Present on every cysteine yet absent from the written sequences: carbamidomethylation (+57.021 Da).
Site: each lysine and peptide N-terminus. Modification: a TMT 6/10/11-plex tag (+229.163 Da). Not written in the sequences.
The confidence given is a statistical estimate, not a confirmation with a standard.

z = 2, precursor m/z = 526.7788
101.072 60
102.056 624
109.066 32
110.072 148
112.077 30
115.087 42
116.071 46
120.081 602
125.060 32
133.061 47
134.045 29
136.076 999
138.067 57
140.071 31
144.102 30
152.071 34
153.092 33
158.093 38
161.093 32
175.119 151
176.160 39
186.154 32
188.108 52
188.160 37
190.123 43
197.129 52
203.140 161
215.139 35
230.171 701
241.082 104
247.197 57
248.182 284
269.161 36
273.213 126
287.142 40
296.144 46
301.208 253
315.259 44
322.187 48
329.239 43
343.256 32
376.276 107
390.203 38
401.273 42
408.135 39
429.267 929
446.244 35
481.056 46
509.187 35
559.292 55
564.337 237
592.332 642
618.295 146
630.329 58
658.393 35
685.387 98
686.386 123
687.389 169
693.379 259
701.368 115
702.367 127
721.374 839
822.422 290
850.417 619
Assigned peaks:
- 203.140: y2
- 301.208: b1
- 429.267: b2
- 592.332: b3
- 721.374: b4
- 850.417: b5
- 273.213: a1
- 401.273: a2
- 564.337: a3
- 693.379: a4
- 822.422: a5
- 101.072: immonium Q
- 102.056: immonium E
- 136.076: immonium Y
- 230.171: cleaved tag
Sequence: AQYEEIA (prob. 40%) or AQYEELA (prob. 40%)
The sequence fits with Ile and with Leu.

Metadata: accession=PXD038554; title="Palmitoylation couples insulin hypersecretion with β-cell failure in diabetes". The sample is from Mus musculus. Sample conditions: material: pancreatic islets; extract: acyl-RAC palmitoylated protein enrichment. Digestion: trypsin. The experiment used Q Exactive HF as its mass spectrometer.